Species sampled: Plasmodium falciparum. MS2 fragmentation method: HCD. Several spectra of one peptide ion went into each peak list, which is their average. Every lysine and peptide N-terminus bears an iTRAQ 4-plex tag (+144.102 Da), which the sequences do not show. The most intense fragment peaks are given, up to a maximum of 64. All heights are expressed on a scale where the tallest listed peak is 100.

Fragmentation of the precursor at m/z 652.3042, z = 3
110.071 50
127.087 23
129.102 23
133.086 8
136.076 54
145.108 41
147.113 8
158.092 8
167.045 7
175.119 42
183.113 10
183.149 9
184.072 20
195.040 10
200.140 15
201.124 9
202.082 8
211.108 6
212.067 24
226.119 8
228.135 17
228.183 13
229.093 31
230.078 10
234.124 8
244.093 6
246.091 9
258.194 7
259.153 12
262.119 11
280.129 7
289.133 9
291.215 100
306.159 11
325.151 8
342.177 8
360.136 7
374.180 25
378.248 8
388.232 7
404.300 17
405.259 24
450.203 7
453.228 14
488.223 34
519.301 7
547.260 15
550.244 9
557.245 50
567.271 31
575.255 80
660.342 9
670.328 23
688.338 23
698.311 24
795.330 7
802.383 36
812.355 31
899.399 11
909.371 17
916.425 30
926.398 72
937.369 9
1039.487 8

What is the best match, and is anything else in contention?
NDNSINNLNNMNFMR
Posterior probability: 0.99

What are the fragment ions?
575.255 = b4; 926.398 = y7; 557.245 = b4-H2O; 175.119 = y1; 145.108 = tag ion; 802.383 = b6; 488.223 = b3; 229.093 = int NN; 812.355 = y6; 567.271 = y4; 916.425 = b7; 374.180 = b2; 698.311 = y5; 670.328 = b5-H2O; 688.338 = b5; 184.072 = int NS-H2O; 228.135 = int IN; 909.371 = y7-NH3; 200.140 = int IN-CO; 547.260 = a4; 453.228 = y3; 259.153 = b1; 899.399 = b7-NH3; 306.159 = y2; 262.119 = int NF; 230.078 = int DN; 183.113 = int SI-H2O; 289.133 = y2-NH3; 550.244 = y4-NH3; 660.342 = a5; 201.124 = int SI; 246.091 = int NM; 158.092 = y1-NH3; 202.082 = int NS; 342.177 = int INN; 234.124 = int NF-CO; 1039.487 = y8; 795.330 = y6-NH3; 360.136 = int NNM